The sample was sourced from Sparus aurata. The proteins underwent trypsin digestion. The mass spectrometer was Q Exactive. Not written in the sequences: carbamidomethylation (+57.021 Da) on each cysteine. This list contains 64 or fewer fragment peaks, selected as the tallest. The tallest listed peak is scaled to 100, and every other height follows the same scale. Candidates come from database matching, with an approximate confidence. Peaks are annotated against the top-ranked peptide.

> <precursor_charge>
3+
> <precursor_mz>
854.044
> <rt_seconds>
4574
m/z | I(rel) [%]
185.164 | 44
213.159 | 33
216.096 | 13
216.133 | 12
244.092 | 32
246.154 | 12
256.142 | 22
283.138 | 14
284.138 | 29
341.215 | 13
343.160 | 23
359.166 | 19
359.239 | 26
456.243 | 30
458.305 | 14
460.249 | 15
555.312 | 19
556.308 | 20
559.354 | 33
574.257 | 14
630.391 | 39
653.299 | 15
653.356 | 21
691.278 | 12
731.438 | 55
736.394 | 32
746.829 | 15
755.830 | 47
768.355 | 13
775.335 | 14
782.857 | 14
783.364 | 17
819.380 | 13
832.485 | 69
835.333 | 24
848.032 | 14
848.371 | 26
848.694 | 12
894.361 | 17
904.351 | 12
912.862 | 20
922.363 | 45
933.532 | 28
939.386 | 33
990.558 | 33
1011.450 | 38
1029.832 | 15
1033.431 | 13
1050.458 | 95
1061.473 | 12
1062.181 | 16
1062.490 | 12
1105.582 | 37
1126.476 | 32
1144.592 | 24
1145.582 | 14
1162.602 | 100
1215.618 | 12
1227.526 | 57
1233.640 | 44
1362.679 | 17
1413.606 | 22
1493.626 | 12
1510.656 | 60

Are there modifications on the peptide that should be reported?
Modifications to report: none.

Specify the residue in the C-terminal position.
Arginine, R.

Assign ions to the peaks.
m/z 460.249: y4
m/z 736.394: y6 +YL
m/z 1011.450: y8 +CD
m/z 1126.476: y9 +D
m/z 1227.526: y10 +T
m/z 1413.606: y11 +W
m/z 1510.656: y12 +P
m/z 755.830: y12²⁺
m/z 359.166: b3 +RSD
m/z 691.278: b6 +CTA
m/z 835.333: b8 +GS
m/z 922.363: b9 +S
m/z 1050.458: b10 +K
m/z 574.257: b11²⁺ +P
m/z 775.335: b14²⁺ +WTD
m/z 912.862: b16²⁺ +CD
m/z 556.308: y5-NH3
m/z 1493.626: y12-NH3
m/z 746.829: y12-H2O²⁺
m/z 904.351: b9-H2O
m/z 1033.431: b10-NH3
m/z 848.032: precursor-H2O³⁺
m/z 848.371: precursor-NH3³⁺
m/z 216.096: int. AGS

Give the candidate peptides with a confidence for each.
RSDCTAGSSKPWTDCDYLAVDR [firm, 99%]

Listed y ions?
y4, y6, y8, y9, y10, y11 and y12.

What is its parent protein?
Cystatin kininogen-type domain-containing protein (kng1, A0A671TP38), residues 88 to 109.